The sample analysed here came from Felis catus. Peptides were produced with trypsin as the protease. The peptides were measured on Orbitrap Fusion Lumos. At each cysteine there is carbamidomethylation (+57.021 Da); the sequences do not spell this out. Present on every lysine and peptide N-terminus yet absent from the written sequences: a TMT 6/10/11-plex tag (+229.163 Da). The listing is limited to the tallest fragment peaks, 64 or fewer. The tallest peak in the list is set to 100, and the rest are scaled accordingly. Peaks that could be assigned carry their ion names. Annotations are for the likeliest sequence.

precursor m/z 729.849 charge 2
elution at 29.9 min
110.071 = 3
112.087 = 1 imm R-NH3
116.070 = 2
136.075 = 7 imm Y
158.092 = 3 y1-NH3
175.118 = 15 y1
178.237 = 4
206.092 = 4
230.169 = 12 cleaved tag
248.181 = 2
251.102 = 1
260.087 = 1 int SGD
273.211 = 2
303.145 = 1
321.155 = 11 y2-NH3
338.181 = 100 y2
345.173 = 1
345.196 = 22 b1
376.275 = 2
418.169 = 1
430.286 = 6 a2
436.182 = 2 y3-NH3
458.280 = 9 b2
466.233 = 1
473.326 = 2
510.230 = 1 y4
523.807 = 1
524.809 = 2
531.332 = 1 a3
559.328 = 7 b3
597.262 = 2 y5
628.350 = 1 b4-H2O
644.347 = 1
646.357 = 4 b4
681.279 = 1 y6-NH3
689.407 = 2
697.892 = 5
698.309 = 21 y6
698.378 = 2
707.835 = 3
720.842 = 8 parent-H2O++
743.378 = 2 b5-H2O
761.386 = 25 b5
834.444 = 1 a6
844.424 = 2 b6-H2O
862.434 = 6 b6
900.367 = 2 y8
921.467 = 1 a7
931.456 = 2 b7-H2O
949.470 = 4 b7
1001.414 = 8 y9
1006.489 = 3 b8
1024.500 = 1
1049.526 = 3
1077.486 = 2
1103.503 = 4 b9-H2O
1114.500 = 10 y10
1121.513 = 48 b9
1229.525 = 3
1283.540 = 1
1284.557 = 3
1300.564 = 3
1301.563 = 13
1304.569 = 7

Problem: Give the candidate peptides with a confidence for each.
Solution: DITSDTSGDYR (confidence 0.99)

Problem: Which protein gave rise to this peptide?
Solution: Annexin (ANXA1, A0ABI7YAP7), residues 186 to 196; it is shared, with other genes numbering 1.

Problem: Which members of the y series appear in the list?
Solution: y1, y2, y4, y5, y6, y8, y9 and y10.